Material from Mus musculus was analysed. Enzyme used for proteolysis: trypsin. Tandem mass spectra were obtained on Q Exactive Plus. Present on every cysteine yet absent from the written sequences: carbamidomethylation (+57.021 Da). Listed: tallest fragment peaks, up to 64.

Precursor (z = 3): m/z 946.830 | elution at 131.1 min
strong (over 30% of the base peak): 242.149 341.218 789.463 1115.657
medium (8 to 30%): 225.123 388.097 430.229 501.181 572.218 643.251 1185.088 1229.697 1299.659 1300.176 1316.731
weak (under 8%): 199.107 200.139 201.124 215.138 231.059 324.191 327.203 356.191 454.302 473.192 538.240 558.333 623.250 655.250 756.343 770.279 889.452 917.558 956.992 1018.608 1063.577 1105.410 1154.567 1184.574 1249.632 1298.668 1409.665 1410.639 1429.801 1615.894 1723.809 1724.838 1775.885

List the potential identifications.
IQVLQNMVHCADLSNPTKPLQLYR (secure, 99%)

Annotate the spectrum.
789.463 → y6
917.558 → y7
1018.608 → y8
1115.657 → y9
558.333 → y9++
1229.697 → y10
1316.731 → y11
1429.801 → y12
1615.894 → y14
956.992 → y16++
1249.632 → y21++
242.149 → b2
341.218 → b3
454.302 → b4
1063.577 → b9
1409.665 → b12
1723.809 → b15
1184.574 → y20-NH3++
225.123 → b2-NH3
324.191 → b3-NH3
199.107 → PT internal
201.124 → LS internal
327.203 → PTK internal
356.191 → LQN internal

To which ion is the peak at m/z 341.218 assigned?
Peak m/z 341.218 -> b3: the first 3 residues (IQV), charge 1+.

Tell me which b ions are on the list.
b2, b3, b4, b9, b12 and b15.

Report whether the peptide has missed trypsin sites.
No site was missed.